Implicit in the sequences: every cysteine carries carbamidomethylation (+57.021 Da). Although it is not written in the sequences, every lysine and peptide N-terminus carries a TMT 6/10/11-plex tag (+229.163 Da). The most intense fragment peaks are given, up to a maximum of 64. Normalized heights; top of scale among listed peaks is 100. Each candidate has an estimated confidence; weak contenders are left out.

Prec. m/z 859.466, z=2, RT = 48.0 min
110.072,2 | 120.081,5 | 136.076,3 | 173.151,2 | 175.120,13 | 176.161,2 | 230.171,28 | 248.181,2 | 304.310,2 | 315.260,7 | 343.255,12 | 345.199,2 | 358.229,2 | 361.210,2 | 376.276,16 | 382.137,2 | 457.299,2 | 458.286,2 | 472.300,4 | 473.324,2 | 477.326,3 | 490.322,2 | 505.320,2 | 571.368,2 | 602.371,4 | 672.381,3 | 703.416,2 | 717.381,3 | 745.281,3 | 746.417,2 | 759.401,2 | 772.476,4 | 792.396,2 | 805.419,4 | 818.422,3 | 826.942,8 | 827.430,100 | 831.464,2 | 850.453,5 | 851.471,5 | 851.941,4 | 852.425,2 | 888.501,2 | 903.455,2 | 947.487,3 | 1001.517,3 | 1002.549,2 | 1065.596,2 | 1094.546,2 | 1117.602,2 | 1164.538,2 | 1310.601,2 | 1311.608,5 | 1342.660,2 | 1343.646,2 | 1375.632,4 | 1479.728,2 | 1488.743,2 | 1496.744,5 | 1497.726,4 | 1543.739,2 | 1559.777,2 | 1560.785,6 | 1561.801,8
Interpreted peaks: 376.276 [y1 +K] | 477.326 [y2 +T] | 343.255 [b1 +L] | 472.300 [b2 +E] | 672.381 [b4 +AE] | 947.487 [b7 +SMG] | 1094.546 [b8 +F] | 1342.660 [b10 +FT] | 315.260 [a1] | 850.453 [precursor-H2O++] | 120.081 [imm(F)] | 230.171 [whole tag]
Possible sequences: {"LEAESMGFFTK": "firm, 99%"}
Modified residues: only the fixed ones
Molecular formula: C73[13C]8H126N14[15N]2O22S
Intensity explained: 26%
Bonds covered: 7 of 10
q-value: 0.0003
Organism: Rattus norvegicus

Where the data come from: Source organism: Rattus norvegicus. The sample: material: adenohypophysis; multiplexed conditions: negative control and GnRH (gonadorelin) treated. For digestion, trypsin was used. Data were collected with HCD fragmentation on Q Exactive HF.